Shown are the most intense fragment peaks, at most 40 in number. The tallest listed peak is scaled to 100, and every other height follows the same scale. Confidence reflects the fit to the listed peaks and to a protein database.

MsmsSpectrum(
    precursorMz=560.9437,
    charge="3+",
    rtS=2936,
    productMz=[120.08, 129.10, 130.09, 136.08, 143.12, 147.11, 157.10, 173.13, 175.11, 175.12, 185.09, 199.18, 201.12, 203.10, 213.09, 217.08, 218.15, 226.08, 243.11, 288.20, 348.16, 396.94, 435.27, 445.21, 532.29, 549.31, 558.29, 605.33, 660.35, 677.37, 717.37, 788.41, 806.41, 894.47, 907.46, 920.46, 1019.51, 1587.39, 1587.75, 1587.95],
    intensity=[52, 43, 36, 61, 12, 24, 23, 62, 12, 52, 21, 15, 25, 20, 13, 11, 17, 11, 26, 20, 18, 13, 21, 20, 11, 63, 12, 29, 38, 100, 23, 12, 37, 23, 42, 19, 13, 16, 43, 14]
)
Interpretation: TTNQLSETEQNFLR (99%)
PTMs: none | Elemental formula: C70H113N21O27 | Theoretical neutral mass: 1679.8115 Da | Precursor error: -1.3 ppm | Bond coverage: 10 of 13 | Measured neutral mass: 1679.809 Da | Order not shown by the fragments: N3-Q4, S6-E7
Fragment ions: 120.08: imm F | 173.13: internal LS-CO | 175.11: a2+ | 175.12: y1+ | 185.09: b2-H2O+ | 201.12: internal LS | 203.10: b2+ | 217.08: internal SE | 243.11: internal NQ | 288.20: y2+ | 435.27: y3+ | 445.21: b4+ | 532.29: y4-NH3+ | 549.31: y4+ | 558.29: b5+ | 660.35: y5-NH3+ | 677.37: y5+ | 788.41: y6-H2O+ | 806.41: y6+ | 907.46: y7+

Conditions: Sample source (organism): Schistosoma mansoni. Proteins were subjected to digestion with trypsin.